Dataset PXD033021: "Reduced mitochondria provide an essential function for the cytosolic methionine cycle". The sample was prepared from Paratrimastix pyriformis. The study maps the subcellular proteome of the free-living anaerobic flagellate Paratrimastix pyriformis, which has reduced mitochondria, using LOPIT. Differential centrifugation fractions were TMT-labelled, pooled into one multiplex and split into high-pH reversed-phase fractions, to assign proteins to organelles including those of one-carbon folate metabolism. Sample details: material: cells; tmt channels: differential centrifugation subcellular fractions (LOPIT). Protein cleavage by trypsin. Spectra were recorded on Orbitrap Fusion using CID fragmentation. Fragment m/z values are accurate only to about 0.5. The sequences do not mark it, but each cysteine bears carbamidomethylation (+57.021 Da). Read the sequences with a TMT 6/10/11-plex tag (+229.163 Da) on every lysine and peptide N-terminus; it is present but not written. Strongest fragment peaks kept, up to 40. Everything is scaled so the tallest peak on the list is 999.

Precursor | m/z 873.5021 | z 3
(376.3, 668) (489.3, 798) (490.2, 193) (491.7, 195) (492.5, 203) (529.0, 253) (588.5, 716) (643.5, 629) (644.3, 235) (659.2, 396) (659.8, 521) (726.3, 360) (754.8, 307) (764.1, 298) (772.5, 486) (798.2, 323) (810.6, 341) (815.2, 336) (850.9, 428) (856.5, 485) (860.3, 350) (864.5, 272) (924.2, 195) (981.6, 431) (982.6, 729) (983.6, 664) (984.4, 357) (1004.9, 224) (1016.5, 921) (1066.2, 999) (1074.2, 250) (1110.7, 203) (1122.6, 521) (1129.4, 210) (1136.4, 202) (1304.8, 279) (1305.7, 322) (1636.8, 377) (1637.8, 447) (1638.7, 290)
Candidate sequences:
  WSILESETEFGQPLIAVLK [very strong]
Elemental formula: C117[13C]8H198N24[15N]2O34 | Intensity explained: 49% | Bonds covered: 9 of 18 | Protein match: F-box domain-containing protein (PAPYR_8058, A0ABQ8UIL6) | Residues: 103-121 | Species: Paratrimastix pyriformis | Observed mass: 2617.484 Da
Fragment ions: 1016.5 is b16^2, 489.3 is y2, 982.6 is y7, 588.5 is y3, 376.3 is y1, 1122.6 is b18^2, 772.5 is y5, 1637.8 is b12 iso1, 659.2 is y4, 1636.8 is b12, 726.3 is b10^2, 754.8 is b11^2, 764.1 is y12-H2O^2, 1304.8 is b9, 1110.7 is y8, 491.7 is y7^2, 924.2 is b14^2, 490.2 is y2 iso1